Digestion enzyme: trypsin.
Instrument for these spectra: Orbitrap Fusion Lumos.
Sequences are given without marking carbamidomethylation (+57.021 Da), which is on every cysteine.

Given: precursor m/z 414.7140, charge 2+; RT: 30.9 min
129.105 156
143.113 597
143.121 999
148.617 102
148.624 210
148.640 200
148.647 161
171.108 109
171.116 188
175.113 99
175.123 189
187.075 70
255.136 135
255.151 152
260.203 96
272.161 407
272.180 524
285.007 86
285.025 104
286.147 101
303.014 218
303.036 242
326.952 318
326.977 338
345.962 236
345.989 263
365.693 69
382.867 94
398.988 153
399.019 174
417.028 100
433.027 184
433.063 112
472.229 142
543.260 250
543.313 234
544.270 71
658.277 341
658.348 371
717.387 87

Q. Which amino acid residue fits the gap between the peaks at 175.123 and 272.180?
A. The peaks are 97.057 apart, matching proline (P) with residue mass 97.053.

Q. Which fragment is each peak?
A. {"a2": 143.121, "b2": 171.116, "y1": 175.123, "y2-NH3": 255.151, "y2": 272.180, "b3": 286.147}

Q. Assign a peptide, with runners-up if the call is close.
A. GLDAAEPR (99%)

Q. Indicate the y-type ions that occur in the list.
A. y1 and y2.

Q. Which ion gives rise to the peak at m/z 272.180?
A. m/z 272.180 is identified as y2, representing the last 2 residues (PR), charge 1+.